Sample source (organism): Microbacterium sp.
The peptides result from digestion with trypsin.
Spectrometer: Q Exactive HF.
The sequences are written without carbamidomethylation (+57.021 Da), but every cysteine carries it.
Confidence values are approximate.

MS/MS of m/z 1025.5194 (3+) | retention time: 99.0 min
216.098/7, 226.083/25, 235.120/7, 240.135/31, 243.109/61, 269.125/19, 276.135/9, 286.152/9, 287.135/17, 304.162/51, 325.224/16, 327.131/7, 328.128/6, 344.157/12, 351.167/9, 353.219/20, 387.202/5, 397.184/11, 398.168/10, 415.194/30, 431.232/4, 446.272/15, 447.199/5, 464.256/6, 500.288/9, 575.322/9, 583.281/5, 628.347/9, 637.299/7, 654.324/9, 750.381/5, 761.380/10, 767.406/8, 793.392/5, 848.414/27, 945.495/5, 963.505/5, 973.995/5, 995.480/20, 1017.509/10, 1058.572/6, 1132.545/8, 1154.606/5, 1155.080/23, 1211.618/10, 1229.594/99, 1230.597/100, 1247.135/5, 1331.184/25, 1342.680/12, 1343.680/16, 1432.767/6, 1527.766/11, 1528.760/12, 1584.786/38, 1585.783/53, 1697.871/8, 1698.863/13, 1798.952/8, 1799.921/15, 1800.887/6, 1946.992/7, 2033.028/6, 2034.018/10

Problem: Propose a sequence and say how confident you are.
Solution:
- ATNQPAAIFQSFTIGGQLPHFSGEEGTLR 99%

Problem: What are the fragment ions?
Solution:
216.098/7 [unassigned], 226.083/25 [unassigned], 235.120/7 [unassigned], 240.135/31 [int. PAA], 243.109/61 [int. GGQ], 269.125/19 [b3-H2O], 276.135/9 [unassigned], 286.152/9 [unassigned], 287.135/17 [b3], 304.162/51 [unassigned], 325.224/16 [unassigned], 327.131/7 [unassigned], 328.128/6 [unassigned], 344.157/12 [int. TNQ], 351.167/9 [unassigned], 353.219/20 [int. PAAI], 387.202/5 [a4], 397.184/11 [b4-H2O], 398.168/10 [b4-NH3], 415.194/30 [b4], 431.232/4 [unassigned], 446.272/15 [y4], 447.199/5 [unassigned], 464.256/6 [unassigned], 500.288/9 [int. PAAIF], 575.322/9 [y5], 583.281/5 [b6], 628.347/9 [int. PAAIFQ], 637.299/7 [b7-NH3], 654.324/9 [b7], 750.381/5 [b8-NH3], 761.380/10 [y7], 767.406/8 [b8], 793.392/5 [unassigned], 848.414/27 [y8], 945.495/5 [unassigned], 963.505/5 [unassigned], 973.995/5 [unassigned], 995.480/20 [y9], 1017.509/10 [unassigned], 1058.572/6 [unassigned], 1132.545/8 [y10], 1154.606/5 [unassigned], 1155.080/23 [unassigned], 1211.618/10 [unassigned], 1229.594/99 [y11], 1230.597/100 [y11 iso1], 1247.135/5 [unassigned], 1331.184/25 [unassigned], 1342.680/12 [y12], 1343.680/16 [y12 iso1], 1432.767/6 [unassigned], 1527.766/11 [y14], 1528.760/12 [y14 iso1], 1584.786/38 [y15], 1585.783/53 [y15 iso1], 1697.871/8 [y16], 1698.863/13 [y16 iso1], 1798.952/8 [unassigned], 1799.921/15 [unassigned], 1800.887/6 [unassigned], 1946.992/7 [unassigned], 2033.028/6 [y19], 2034.018/10 [y19 iso1]